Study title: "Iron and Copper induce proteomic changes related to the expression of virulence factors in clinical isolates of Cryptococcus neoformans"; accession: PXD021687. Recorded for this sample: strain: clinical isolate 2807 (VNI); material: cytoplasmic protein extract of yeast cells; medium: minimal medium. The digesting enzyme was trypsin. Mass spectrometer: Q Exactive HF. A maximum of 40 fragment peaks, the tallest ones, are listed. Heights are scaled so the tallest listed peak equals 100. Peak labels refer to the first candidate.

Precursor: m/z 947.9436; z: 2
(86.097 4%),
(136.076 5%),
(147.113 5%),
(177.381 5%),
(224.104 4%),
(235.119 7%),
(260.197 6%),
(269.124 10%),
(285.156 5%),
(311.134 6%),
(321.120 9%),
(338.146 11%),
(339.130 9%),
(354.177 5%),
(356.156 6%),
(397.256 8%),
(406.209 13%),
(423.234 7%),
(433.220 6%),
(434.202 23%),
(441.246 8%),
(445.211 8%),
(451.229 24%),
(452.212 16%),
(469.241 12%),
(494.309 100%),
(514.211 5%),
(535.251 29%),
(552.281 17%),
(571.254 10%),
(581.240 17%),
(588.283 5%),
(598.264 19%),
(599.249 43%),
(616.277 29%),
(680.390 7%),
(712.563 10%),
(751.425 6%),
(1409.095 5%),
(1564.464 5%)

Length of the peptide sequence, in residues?
Its length is 18 residues.

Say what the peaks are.
147.113 (y(1)+ +K) | 260.197 (y(2)+ +I) | 397.256 (y(3)+ +H) | 494.309 (y(4)+ +P) | 680.390 (y(5)+ +W) | 751.425 (y(6)+ +A) | 269.124 (b(3)+ +NGP) | 356.156 (b(4)+ +S) | 469.241 (b(5)+ +L) | 616.277 (b(6)+ +M(ox)) | 338.146 (b(4)-H2O+) | 339.130 (b(4)-NH3+) | 451.229 (b(5)-H2O+) | 452.212 (b(5)-NH3+) | 552.281 (b(6)-CH4SO+) | 598.264 (b(6)-H2O+) | 599.249 (b(6)-NH3+) | 441.246 (a(5)+) | 588.283 (a(6)+) | 235.119 (internal PH) | 445.211 (internal PSLM(ox)) | 86.097 (imm(L/I))

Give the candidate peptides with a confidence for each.
NGPSLM(ox)PGGSDDAWPHIK, secure, 99%

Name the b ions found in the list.
b3, b4, b5 and b6.